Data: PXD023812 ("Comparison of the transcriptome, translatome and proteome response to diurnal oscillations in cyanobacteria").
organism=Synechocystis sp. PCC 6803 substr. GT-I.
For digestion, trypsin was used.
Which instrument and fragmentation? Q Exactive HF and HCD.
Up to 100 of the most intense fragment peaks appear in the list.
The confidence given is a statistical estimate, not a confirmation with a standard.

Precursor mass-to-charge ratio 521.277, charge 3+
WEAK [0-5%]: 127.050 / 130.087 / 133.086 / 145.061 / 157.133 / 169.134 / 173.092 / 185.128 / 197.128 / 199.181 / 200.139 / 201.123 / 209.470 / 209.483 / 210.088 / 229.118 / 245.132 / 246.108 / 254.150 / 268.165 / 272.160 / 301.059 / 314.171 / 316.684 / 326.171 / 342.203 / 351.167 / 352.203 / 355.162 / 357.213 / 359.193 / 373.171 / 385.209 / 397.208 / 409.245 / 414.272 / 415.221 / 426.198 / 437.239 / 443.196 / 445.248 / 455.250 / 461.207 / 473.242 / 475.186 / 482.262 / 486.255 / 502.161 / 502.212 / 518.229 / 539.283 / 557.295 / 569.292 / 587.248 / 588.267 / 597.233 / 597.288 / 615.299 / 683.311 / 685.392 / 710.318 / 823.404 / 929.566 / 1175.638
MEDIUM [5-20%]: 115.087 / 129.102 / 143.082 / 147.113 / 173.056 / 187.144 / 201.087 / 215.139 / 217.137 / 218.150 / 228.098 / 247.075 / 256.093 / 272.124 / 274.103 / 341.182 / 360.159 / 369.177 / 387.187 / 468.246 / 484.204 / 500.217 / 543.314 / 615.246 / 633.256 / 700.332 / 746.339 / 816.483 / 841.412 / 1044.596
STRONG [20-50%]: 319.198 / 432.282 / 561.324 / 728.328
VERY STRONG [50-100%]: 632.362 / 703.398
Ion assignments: 703.398 -> y7; 632.362 -> y6; 319.198 -> y3; 561.324 -> y5; 728.328 -> b7-H2O; 432.282 -> y4; 615.246 -> b6-H2O; 274.103 -> b3; 816.483 -> y8; 360.159 -> internal IMD; 369.177 -> b4-H2O; 633.256 -> b6; 218.150 -> y2; 256.093 -> b3-H2O; 143.082 -> internal AA; 272.124 -> internal AAE; 147.113 -> y1; 115.087 -> internal AA-CO; 746.339 -> b7; 387.187 -> b4; 173.056 -> b2; 247.075 -> internal MD; 217.137 -> internal IM-CO; 201.087 -> internal AE; 215.139 -> internal TI; 187.144 -> internal TI-CO; 1044.596 -> y10; 500.217 -> b5-H2O; 129.102 -> y1-H2O; 543.314 -> y5-H2O; 841.412 -> b8-H2O; 145.061 -> a2; 157.133 -> internal LA-CO; 385.209 -> internal LAAE; 185.128 -> internal LA; 173.092 -> internal TA; 246.108 -> a3; 518.229 -> b5; 929.566 -> y9; 314.171 -> internal AEI; 197.128 -> internal TI-H2O; 359.193 -> a4; 201.123 -> y2-NH3; 685.392 -> y7-H2O; 415.221 -> internal AEIT; 130.087 -> y1-NH3; 473.242 -> internal IMDL; 245.132 -> internal IM; 229.118 -> internal DL; 352.203 -> y7²⁺; 316.684 -> y6²⁺; 200.139 -> y2-H2O; 342.203 -> internal DLL; 461.207 -> internal TIMD; 272.160 -> y5-H2O²⁺; 1175.638 -> y11; 414.272 -> y4-H2O
Assignment: DGTIMDLLAAEITAK - 99%
Elemental formula: C67H116N16O24S
Matched intensity: 81%
Bond coverage: 13 of 14
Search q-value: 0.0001
From protein: Phosphoglucomutase (pgm, P74643)
Protein positions: 433-447
Precursor neutral mass: 1560.809 Da